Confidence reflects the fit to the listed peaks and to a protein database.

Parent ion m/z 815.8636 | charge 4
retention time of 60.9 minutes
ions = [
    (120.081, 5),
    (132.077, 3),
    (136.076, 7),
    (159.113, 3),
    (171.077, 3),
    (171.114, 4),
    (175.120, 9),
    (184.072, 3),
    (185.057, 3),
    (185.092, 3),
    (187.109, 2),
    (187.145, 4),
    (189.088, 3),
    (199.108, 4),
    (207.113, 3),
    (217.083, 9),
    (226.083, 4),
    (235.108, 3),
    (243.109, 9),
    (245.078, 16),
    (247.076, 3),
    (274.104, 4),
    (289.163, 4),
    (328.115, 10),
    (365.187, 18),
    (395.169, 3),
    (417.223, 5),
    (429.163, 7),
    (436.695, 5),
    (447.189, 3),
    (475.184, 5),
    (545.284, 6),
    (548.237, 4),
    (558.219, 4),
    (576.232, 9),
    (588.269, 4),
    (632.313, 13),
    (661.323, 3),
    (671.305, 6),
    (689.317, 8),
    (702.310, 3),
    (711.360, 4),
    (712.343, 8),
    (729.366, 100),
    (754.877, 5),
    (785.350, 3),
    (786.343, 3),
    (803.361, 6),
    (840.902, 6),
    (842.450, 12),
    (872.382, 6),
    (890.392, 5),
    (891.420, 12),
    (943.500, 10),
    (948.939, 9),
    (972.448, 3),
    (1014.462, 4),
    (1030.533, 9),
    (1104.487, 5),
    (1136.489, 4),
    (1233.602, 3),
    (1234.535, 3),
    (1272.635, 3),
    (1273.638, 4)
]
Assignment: TPDDFLNSVDEMDTGDTINQSTLPSQQNR with a sodium ion in place of a proton (+21.982 Da); the site is not settled, 90%
Protein: Transcriptional coactivator YAP1 (YAP1, P46937)
Species: Homo sapiens
Measured neutral mass: 3259.425 Da
Fragment annotation: 120.081 (imm. F), 159.113 (internal-SV-CO), 171.077 (internal-ST-H2O), 171.114 (a2), 175.120 (y1), 185.092 (internal-PS), 187.109 (internal-SV), 189.088 (internal-ST), 199.108 (b2), 217.083 (internal-DT), 243.109 (internal-NQ), 245.078 (internal-DE), 247.076 (internal-MD), 274.104 (internal-DTG), 289.163 (y2), 328.115 (internal-PDD), 365.187 (y6(2+)), 417.223 (y3), 429.163 (b4), 475.184 (internal-PDDF), 545.284 (y4), 548.237 (a5), 558.219 (b5-H2O), 576.232 (b5), 588.269 (internal-PDDFL), 632.313 (y5), 661.323 (a6), 671.305 (b6-H2O), 689.317 (b6), 702.310 (internal-PDDFLN), 711.360 (y6-H2O), 712.343 (y6-NH3), 729.366 (y6), 785.350 (b7-H2O), 803.361 (b7), 840.902 (y15(2+)), 842.450 (y7), 872.382 (b8-H2O), 890.392 (b8), 891.420 (y16(2+)), 943.500 (y8), 948.939 (y17(2+)), 1014.462 (y18(2+)), 1030.533 (y9), 1104.487 (b10), 1136.489 (y20(2+)), 1272.635 (y11), 1273.638 (y11 13C)

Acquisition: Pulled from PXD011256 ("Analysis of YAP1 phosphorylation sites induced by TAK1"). The origin of the sample is Homo sapiens. Experimental condition: strain: HEK293T; material: cells; genotype: Flag-YAP with HA-TAK1 kinase-dead overexpression; extract: anti-Flag immunoprecipitate (YAP). Proteolysis: trypsin. Instrument: LTQ Orbitrap Elite (fragmentation by HCD).